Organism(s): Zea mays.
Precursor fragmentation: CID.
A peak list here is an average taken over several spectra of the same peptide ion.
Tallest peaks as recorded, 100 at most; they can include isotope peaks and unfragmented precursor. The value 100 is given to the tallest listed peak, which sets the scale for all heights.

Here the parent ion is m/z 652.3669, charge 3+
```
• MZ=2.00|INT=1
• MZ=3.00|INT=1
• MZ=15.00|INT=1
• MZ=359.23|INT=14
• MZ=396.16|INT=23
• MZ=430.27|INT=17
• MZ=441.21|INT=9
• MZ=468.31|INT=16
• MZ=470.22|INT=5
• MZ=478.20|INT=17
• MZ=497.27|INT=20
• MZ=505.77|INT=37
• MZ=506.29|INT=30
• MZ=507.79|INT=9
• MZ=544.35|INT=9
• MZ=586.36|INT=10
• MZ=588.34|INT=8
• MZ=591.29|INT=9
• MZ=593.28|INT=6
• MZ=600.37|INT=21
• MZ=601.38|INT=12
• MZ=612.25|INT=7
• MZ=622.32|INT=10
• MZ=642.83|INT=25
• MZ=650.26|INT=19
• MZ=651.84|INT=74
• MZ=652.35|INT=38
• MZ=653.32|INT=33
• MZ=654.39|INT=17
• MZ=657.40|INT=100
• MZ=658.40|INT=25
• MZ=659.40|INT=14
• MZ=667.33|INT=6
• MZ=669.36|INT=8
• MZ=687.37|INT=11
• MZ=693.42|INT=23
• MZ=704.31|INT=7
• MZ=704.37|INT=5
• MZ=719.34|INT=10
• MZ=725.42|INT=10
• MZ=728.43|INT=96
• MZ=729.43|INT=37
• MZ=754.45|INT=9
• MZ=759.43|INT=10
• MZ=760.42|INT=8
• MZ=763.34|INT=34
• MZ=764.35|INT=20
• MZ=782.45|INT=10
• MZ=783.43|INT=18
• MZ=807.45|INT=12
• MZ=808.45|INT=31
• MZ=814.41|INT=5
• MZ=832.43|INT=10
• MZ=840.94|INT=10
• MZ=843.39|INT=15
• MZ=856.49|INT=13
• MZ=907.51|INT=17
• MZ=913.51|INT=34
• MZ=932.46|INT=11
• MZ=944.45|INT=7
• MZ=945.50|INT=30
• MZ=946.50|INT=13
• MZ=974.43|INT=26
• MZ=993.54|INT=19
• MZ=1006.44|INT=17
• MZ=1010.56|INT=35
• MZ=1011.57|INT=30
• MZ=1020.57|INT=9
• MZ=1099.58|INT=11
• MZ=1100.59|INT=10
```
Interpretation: IGAILWAGYPGQAGGLAIAR (confidence 99%)
Formula: C91H143N25O23
Order not shown by the fragments: I1-L5, G15-L16, I18-R20
Peak identities: 359.23 y3+ | 430.27 y4+ | 468.31 b5+ | 478.20 int WAGY | 497.27 y11-NH3++ | 505.77 y11++ | 600.37 y6+ | 601.38 y6+ 13C | 642.83 y14-NH3++ | 654.39 b6+ | 657.40 y7+ | 658.40 y7+ 13C | 659.40 y7+ 13C2 | 725.42 b7+ | 728.43 y8+ | 729.43 y8+ 13C | 754.45 a8+ | 782.45 b8+ | 856.49 y9+ | 913.51 y10+ | 945.50 b9+ | 946.50 b9+ 13C | 993.54 y11-NH3+ | 1010.56 y11+ | 1011.57 y11+ 13C | 1099.58 b11+ | 1100.59 b11+ 13C